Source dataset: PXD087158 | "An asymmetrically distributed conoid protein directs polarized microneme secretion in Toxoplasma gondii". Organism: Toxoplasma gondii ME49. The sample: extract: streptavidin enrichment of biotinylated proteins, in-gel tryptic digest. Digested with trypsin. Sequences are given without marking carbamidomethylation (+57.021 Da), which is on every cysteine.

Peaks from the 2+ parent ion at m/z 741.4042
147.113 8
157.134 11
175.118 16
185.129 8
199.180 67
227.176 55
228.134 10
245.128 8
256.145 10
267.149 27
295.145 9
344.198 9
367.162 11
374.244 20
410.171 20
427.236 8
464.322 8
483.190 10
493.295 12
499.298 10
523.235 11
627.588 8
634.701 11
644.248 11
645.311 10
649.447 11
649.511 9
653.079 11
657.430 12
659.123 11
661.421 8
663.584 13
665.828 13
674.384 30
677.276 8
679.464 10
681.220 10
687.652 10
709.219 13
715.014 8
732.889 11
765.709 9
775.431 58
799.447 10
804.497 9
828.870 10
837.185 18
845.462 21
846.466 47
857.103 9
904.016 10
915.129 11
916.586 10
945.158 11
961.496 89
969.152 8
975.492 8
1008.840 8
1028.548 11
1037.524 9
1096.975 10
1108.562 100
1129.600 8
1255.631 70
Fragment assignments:
| m/z | ion |
|---|---|
| 175.118 | y(1) |
| 674.384 | y(6) |
| 775.431 | y(7) |
| 846.466 | y(8) |
| 961.496 | y(9) |
| 1108.562 | y(10) |
| 1255.631 | y(11) |
| 227.176 | b(2) |
| 374.244 | b(3) |
| 199.180 | a(2) |
| 732.889 | precursor-NH3(2+) |
| 267.149 | int(FF-CO) |
| 295.145 | int(FF) |
| 410.171 | int(FFD) |
Candidate peptides:
  LLFFDATTGELVR (99%)
Chemical formula: C69H108N16O20
Theoretical neutral mass: 1480.7926 Da
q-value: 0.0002
From protein: WD domain, G-beta repeat-containing protein (TGME49_255870, A0A125YWZ7)
Location: 555-567
Stretches of unproven order: T8-V12